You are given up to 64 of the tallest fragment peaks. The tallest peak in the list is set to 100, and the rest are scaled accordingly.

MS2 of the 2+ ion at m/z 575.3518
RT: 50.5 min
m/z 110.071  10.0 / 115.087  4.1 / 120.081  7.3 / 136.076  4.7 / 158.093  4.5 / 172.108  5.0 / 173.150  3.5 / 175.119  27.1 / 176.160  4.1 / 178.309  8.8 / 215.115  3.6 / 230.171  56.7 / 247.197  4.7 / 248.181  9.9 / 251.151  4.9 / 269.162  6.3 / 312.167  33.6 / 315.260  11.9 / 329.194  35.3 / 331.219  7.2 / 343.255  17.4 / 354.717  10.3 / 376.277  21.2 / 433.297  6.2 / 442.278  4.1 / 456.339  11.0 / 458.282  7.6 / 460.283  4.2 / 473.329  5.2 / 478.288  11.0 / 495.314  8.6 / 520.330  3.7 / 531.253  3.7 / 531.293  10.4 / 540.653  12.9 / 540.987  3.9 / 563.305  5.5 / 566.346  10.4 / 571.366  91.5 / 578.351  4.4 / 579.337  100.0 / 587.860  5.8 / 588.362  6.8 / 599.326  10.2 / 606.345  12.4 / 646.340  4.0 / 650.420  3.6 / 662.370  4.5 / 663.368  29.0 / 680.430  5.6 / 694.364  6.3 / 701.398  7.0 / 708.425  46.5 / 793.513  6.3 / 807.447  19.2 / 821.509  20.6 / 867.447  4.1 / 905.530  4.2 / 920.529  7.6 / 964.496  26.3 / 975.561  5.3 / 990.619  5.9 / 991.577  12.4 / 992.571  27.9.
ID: (+229.16)-ILDHIPGR - 99%
Precursor error: +1.9 ppm | Measured neutral mass: 1148.689 Da | Order not shown by the fragments: P6-G7
Fragment assignments: 110.071 is imm. H, 158.093 is y(1)-NH3, 175.119 is y(1), 215.115 is y(2)-NH3, 230.171 is cleaved tag, 251.151 is internal HI, 312.167 is y(3)-NH3, 315.260 is a(1), 329.194 is y(3), 343.255 is b(1), 354.717 is b(4)++, 442.278 is y(4), 456.339 is b(2), 566.346 is prec-H2O++, 571.366 is b(3), 579.337 is y(5), 680.430 is a(4), 694.364 is y(6), 708.425 is b(4), 793.513 is a(5), 807.447 is y(7), 821.509 is b(5)

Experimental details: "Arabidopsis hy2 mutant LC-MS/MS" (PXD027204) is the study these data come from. Derived from Arabidopsis thaliana. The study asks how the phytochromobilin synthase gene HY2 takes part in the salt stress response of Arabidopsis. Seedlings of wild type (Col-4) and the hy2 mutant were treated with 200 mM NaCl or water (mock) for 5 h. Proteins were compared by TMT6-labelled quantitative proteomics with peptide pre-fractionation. Experimental condition: strain: Col-4; material: seedlings; genotype: wild type; medium: half-strength Murashige and Skoog, 1% sucrose, agar; fraction: 5. Protease for the digest: trypsin. The peptide ions were fragmented by HCD; the mass spectrometer was Orbitrap Fusion Lumos.